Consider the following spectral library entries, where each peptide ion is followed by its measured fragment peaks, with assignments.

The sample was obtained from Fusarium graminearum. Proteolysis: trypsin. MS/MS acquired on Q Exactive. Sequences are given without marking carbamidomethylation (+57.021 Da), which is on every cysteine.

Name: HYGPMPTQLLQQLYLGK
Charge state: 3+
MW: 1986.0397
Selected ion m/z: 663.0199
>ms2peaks
586.246; 100 = b5
912.405; 46 = b8
204.135; 35 = y2
962.569; 31 = y8
849.487; 31 = y7
480.284; 30 = y4
832.459; 27 = y7-NH3
317.219; 27 = y3
1025.491; 27 = b9
301.130; 26 = b2
382.082; 20
593.365; 20 = y5
766.335; 18 = b7-H2O
1075.657; 17 = y9
721.426; 17 = y6
327.167; 16 = internal PTQ
383.672; 16 = b7-H2O++
353.183; 15
309.157; 15 = internal PTQ-H2O
303.121; 15
181.098; 14 = internal PT-H2O
242.151; 12 = internal QL
392.184; 12
447.701; 12 = b8-H2O++
558.249; 11 = a5
1138.570; 11 = b10
813.444; 11
273.136; 11 = a2
370.210; 11 = internal LQQ
704.408; 10
159.092; 10
358.152; 10 = b3
894.398; 9 = b8-H2O
510.249; 9
516.248; 9
513.249; 9 = b9++
831.482; 8
997.494; 8 = a9
147.113; 8 = y1
784.351; 8 = b7
257.125; 8 = internal QQ
186.124; 7 = y2-H2O
646.359; 6
199.108; 6 = internal PT
483.293; 6 = internal QLLQ
416.241; 6
240.098; 6
1251.655; 6
405.215; 5 = internal QLY
171.113; 5 = internal LG
249.161; 5 = internal LY-CO
214.155; 5 = internal QL-CO
618.363; 5
340.140; 5 = b3-H2O
277.155; 5 = internal LY
455.203; 5 = b4
533.273; 5 = internal QQLY
1007.482; 4 = b9-H2O
515.261; 4
518.299; 4 = internal QLYL
475.249; 4
244.166; 4
488.251; 4
373.186; 4
Confidence: 0.99

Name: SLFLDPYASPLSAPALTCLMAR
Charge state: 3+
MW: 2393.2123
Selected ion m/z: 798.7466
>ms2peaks
1032.533; 100 = y9
751.357; 30 = y6
516.773; 25 = y9++
201.123; 24 = b2
864.441; 23 = y7
173.129; 19 = a2
376.188; 16 = y6++
935.491; 16 = y8
348.194; 15 = b3
1190.608; 14 = y11
1401.758; 14
1400.742; 13 = y13
994.485; 12 = b9
1103.572; 11 = y10
1303.680; 11 = y12
650.309; 11 = y5
233.128; 11 = internal PY-CO
169.098; 10 = internal AP
419.191; 10 = internal PYAS
995.501; 10
654.732; 9
907.449; 9 = b8
753.361; 9
620.224; 9
175.119; 9 = y1
280.165; 9
488.204; 8
261.122; 8 = internal PY
268.388; 7
287.104; 7
246.157; 6 = y2
175.962; 5
Confidence: 0.99

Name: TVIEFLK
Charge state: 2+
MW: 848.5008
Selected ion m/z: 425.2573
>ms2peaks
173.129; 100 = a2
649.394; 19 = y5
243.134; 18 = internal IE
86.097; 17 = immonium L/I
390.203; 17 = internal IEF
201.124; 16 = b2
147.113; 11 = y1
407.267; 11 = y3
129.103; 10 = y1-H2O
74.061; 10 = a1
101.072; 10
260.197; 10 = y2
72.082; 10 = immonium V
536.309; 8 = y4
195.052; 7
120.081; 5 = immonium F
128.108; 5
197.047; 4
84.045; 4 = immonium E-H2O
130.087; 4 = y1-NH3
233.165; 3 = internal FL-CO
518.301; 3 = y4-H2O
84.082; 3 = immonium K-NH3
277.120; 3 = internal EF
215.140; 2 = internal IE-CO
185.165; 2 = internal VI-CO
155.118; 2
261.160; 2 = internal FL
183.114; 1 = b2-H2O
475.293; 1
748.463; 1 = y6
342.205; 1 = internal VIE
213.160; 1 = internal VI
242.186; 1 = y2-H2O
503.289; 1 = internal IEFL
210.025; 1
249.125; 1 = internal EF-CO
345.182; 1
Confidence: 0.99

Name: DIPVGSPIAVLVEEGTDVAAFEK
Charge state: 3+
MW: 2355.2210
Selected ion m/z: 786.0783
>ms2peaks
721.424; 100
393.191; 81
937.462; 79 = y9
201.123; 77 = a2
622.356; 70
732.866; 63
1195.552; 57 = y11
229.118; 51 = b2
565.299; 47 = y5
834.509; 44
494.264; 40 = y4
261.123; 40
1066.516; 38 = y10
856.521; 37
1294.621; 37 = y12
880.444; 36 = y8
423.225; 33 = y3
1067.497; 31
417.762; 30
341.183; 29 = internal PVGS
551.320; 29 = internal PVGSPI
361.216; 28
1177.540; 27 = y11-H2O
326.171; 27 = b3
635.378; 27
2101.771; 27
1048.498; 27 = y10-H2O
1407.683; 26
1305.699; 25
487.295; 25
374.207; 24
525.301; 24
1161.842; 23
820.455; 23
344.958; 22
233.130; 22
311.683; 21
369.177; 21
258.145; 21 = y2-H2O
400.841; 20
211.145; 19
311.173; 18
338.666; 18
185.165; 17
207.352; 16
276.158; 14 = y2
169.134; 14
193.285; 14
183.149; 13
Confidence: 0.99

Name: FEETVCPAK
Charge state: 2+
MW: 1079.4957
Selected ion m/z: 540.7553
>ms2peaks
120.081; 100 = immonium F
249.124; 48 = a2
315.203; 36 = y3
804.394; 24 = y7
475.235; 19 = y4
277.119; 17 = b2
675.352; 11 = y6
129.103; 9 = y1-H2O
147.113; 9 = y1
102.056; 8 = immonium E
186.092; 7
933.436; 7 = y8
786.382; 7 = y7-H2O
84.082; 7 = immonium K-NH3
133.043; 6 = immonium C(cam)
574.304; 5 = y5
329.129; 5 = internal CPA
86.097; 5
130.087; 4 = y1-NH3
218.151; 4 = y2
110.072; 4
84.045; 4 = immonium E-H2O
457.220; 3
169.098; 3 = internal PA
213.124; 3
458.208; 3 = y4-NH3
136.076; 3
297.192; 3 = y3-H2O
203.103; 3
915.432; 3 = y8-H2O
213.087; 3
175.120; 2
312.157; 2
342.131; 2 = internal EET-H2O
231.095; 2
259.094; 2 = internal EE
395.194; 2
849.305; 2
103.055; 2
241.083; 2 = internal EE-H2O
201.124; 2 = y2-NH3
185.092; 2
173.129; 2
406.163; 1 = b3
441.200; 1
260.107; 1 = internal VC
490.198; 1 = internal ETVC
204.103; 1
200.140; 1 = y2-H2O
423.192; 1
360.143; 1 = internal EET
141.103; 1 = internal PA-CO
329.179; 1
231.117; 1
330.171; 1
92.291; 1
157.134; 1
475.167; 1
Confidence: 0.99